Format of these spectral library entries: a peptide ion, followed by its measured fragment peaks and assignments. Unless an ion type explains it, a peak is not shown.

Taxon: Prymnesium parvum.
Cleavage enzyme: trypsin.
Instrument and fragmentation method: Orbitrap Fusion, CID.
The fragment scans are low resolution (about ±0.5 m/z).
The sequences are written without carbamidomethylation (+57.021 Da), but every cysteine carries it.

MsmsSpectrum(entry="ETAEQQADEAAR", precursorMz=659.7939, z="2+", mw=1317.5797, mzs=[246.22, 317.32, 403.19, 413.30, 431.14, 444.94, 446.33, 500.35, 531.22, 541.31, 544.73, 561.27, 614.36, 632.31, 633.37, 650.79, 687.27, 758.36, 760.34, 888.48, 889.67, 1055.45, 1126.50], intensities=[23, 22, 16, 23, 15, 15, 25, 13, 14, 28, 29, 51, 15, 100, 16, 76, 10, 11, 49, 48, 10, 17, 12], ion=["y2", "y3", "a4", "b4-H2O", "b4", "y8 2+", "y4", "y9-H2O 2+", "a5", "b5-H2O", "y10 2+", "y5", "y6-H2O", "y6", "y6 isotope", "prec-H2O 2+", "b6", "b7", "y7", "y8", "y8 isotope", "b10-H2O", "b11-H2O"])
Estimated confidence: 0.99

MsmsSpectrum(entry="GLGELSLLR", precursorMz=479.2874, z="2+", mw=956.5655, mzs=[143.23, 171.11, 175.01, 227.99, 288.27, 329.22, 357.00, 383.20, 394.26, 401.31, 488.31, 539.25, 557.23, 601.41, 670.22, 730.48, 783.54, 787.55], intensities=[14, 18, 27, 12, 25, 9, 14, 27, 9, 24, 81, 14, 18, 59, 15, 15, 20, 100], ion=["a2", "b2", "y1", "b3", "y2", "a4", "b4 or y6-H2O 2+", "y3-H2O", "y7 2+", "y3", "y4", "b6-H2O", "b6", "y5", "b7", "y6", "b8", "y7"])
Estimated confidence: 0.99